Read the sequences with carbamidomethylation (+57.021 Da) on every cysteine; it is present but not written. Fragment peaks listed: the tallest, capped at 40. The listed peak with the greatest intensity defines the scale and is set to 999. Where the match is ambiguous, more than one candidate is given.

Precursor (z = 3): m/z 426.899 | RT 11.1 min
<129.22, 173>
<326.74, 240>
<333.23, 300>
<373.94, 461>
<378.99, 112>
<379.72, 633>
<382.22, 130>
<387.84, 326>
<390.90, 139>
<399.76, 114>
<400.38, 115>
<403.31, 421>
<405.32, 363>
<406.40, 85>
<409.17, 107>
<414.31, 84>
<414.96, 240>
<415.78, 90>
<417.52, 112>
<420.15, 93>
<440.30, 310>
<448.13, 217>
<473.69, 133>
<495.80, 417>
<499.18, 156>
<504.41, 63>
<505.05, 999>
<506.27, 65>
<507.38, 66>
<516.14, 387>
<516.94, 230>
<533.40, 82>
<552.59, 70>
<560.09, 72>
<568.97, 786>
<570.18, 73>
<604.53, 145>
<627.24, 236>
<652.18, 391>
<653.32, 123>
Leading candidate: AAKEVKFGDSAR, 0.99
Calculated monoisotopic mass: 1277.6728 Da | Share of listed intensity explained: 60% | Measured neutral mass: 1277.675 Da
Fragment matches: y6^2+ 326.74, y3 333.23, y10^3+ 379.72, b7^2+ 387.84, y7^2+ 390.90, y11^3+ 403.31, y8^2+ 440.30, y4 448.13, b9^2+ 473.69, b5 499.18, y5 505.05, b11^2+ 552.59, y10^2+ 568.97, y11^2+ 604.53, b6 627.24, y6 652.18, y6 isotope 653.32

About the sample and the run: Digestion of the proteins employed trypsin. The fragmentation method was CID, and the measurements were made on LTQ Orbitrap. Fragment tolerance: 0.5 m/z.